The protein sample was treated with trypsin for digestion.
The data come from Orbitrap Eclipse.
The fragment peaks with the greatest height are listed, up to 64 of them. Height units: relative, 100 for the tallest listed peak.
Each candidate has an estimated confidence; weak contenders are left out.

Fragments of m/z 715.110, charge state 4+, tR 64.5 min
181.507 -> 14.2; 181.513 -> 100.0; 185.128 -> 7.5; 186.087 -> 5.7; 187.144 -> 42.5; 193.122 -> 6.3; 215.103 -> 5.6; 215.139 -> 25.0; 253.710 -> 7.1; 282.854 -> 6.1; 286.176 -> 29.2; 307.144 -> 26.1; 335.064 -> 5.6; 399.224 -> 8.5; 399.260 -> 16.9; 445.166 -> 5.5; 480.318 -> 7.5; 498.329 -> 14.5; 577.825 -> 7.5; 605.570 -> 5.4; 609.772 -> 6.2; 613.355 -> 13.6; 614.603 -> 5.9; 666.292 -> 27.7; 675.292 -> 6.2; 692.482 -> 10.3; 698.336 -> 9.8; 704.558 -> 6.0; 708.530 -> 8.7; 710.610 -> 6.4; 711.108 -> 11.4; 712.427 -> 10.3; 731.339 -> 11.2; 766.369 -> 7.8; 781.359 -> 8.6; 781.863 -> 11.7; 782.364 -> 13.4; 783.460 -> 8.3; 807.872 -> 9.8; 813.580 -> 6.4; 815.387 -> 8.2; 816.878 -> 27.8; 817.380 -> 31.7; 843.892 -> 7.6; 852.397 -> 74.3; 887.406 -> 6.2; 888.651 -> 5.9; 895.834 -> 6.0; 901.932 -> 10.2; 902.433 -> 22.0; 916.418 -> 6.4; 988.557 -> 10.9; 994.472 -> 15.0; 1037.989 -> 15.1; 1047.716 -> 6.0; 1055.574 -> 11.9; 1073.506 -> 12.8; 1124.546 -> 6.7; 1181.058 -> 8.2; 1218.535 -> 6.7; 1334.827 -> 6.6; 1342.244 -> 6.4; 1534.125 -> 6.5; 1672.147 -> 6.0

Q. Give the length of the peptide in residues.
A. A total of 27 residues.

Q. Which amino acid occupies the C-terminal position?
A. K = lysine.

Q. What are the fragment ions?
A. y15++ 852.397, a2 187.144, y14++ 13C 817.380, b3 286.176, y14++ 816.878, y5 666.292, y2 307.144, b2 215.139, b4 399.260, y19++ 1037.989, y18++ 994.472, b5 498.329, b6 613.355, y13++ 13C2 782.364, y20++ 1073.506, b11 1055.574, y13++ 13C 781.863, b7 712.427, y16++ 901.932, y14-H2O++ 807.872, y13++ 781.359, internal ALVD 399.224, b8 783.460, y15-NH3++ 843.892, internal LA 185.128, b5-H2O 480.318, y10 1218.535, p-H2O++++ 710.610, y10++ 609.772, internal GQ 186.087, internal VD 215.103

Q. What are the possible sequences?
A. {"TLALVDVASGQVAATLEGHMNLPFDC(cam)K": "99%"}